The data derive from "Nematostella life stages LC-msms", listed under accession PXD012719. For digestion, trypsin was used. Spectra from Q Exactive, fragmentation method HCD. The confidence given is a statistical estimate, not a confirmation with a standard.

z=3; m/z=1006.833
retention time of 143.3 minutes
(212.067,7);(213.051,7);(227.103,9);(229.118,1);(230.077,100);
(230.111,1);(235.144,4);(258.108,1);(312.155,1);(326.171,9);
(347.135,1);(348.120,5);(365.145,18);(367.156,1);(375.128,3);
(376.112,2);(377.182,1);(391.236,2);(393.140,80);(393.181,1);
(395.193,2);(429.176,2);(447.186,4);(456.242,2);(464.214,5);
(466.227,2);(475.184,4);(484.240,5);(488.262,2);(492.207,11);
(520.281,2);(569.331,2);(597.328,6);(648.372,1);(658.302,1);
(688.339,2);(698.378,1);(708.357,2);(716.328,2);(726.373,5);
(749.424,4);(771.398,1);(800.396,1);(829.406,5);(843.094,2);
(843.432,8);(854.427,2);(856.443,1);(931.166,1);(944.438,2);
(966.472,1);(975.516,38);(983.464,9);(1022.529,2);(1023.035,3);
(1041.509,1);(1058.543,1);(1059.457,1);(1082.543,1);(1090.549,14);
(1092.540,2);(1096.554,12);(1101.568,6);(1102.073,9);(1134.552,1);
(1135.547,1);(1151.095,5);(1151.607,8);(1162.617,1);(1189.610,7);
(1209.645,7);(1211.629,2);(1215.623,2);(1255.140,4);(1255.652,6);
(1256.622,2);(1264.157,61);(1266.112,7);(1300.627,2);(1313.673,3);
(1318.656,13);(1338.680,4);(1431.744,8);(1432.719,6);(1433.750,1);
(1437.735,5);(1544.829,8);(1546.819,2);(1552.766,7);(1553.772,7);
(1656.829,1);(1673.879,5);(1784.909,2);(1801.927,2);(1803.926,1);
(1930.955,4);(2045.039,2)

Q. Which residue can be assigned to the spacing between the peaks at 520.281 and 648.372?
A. Subtraction gives 128.091, which matches the residue mass of lysine (K) (128.095).

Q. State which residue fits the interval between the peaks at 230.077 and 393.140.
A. The difference is 163.063, which corresponds to tyrosine (Y), residue mass 163.063.

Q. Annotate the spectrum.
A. 212.067 -> b2-H2O | 213.051 -> b2-NH3 | 227.103 -> PE internal | 229.118 -> EV internal | 230.077 -> b2 | 230.111 -> EQ-CO internal | 258.108 -> EQ internal | 312.155 -> VDP internal | 326.171 -> VPE internal | 365.145 -> a3 | 375.128 -> b3-H2O | 376.112 -> b3-NH3 | 377.182 -> NYV internal | 391.236 -> y3 | 393.140 -> b3 | 456.242 -> PETK internal | 464.214 -> a4 | 475.184 -> b4-NH3 | 484.240 -> PEVSA internal | 488.262 -> y8++ | 492.207 -> b4 | 520.281 -> y4 | 597.328 -> PEVSAL internal | 648.372 -> y5 | 716.328 -> PETKEM internal | 749.424 -> y6 | 975.516 -> y8 | 1022.529 -> y17++ | 1023.035 -> y17++ isotope | 1090.549 -> y9 | 1092.540 -> y19-H2O++ | 1101.568 -> y19++ | 1102.073 -> y19++ isotope | 1151.095 -> y20++ | 1151.607 -> y20++ isotope | 1189.610 -> y10 | 1215.623 -> y21++ | 1255.140 -> y22-H2O++ | 1255.652 -> y22-NH3++ | 1264.157 -> y22++ | 1300.627 -> y11-H2O | 1313.673 -> y23++ | 1318.656 -> y11 | 1431.744 -> y12 | 1544.829 -> y13 | 1656.829 -> y14-NH3 | 1673.879 -> y14 | 1784.909 -> y15-NH3 | 1801.927 -> y15 | 1930.955 -> y16

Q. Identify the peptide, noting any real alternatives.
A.
1) DNYVPEVSALEQELIEVDPETKEMLK [near certain]